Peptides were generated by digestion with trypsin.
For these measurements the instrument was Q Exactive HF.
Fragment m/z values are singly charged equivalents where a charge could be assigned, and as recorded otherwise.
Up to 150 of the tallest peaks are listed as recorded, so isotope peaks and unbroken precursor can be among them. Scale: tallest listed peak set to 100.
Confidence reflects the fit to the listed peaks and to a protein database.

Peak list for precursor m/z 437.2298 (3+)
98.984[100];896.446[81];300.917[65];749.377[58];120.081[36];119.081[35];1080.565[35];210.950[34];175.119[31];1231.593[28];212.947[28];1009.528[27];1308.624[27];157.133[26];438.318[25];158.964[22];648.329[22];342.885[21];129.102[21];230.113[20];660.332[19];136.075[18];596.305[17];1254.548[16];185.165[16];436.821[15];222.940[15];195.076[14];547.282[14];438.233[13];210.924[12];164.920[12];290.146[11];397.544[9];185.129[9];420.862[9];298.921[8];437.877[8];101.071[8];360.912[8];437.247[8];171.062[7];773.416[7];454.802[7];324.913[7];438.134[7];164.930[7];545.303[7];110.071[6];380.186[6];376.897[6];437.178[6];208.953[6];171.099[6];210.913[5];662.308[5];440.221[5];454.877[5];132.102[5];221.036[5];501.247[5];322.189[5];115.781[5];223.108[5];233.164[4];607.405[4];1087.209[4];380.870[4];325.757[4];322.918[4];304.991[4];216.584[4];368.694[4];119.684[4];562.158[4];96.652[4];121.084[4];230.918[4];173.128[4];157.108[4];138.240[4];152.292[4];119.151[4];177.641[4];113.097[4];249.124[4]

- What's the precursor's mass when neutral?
  1308.668 Da = 3 × (m/z − 1.00728).

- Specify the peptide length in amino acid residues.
  It contains 11 residues.

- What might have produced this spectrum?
  1. TQALFTTKEDR [confident, 99%]

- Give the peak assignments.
  y1 (175.119), y2 (290.146), y4 (547.282), y5 (648.329), y6 (749.377), y7 (896.446), y8 (1009.528), y9 (1080.565), b2 (230.113), y1-H2O (157.108), y10-NH3²⁺ (596.305), imm Q (101.071), imm F (120.081), imm F M+1 (121.084)

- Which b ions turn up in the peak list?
  b2.

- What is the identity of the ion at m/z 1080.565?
  m/z 1080.565 = y9; the last 9 residues (ALFTTKEDR), charge 1+.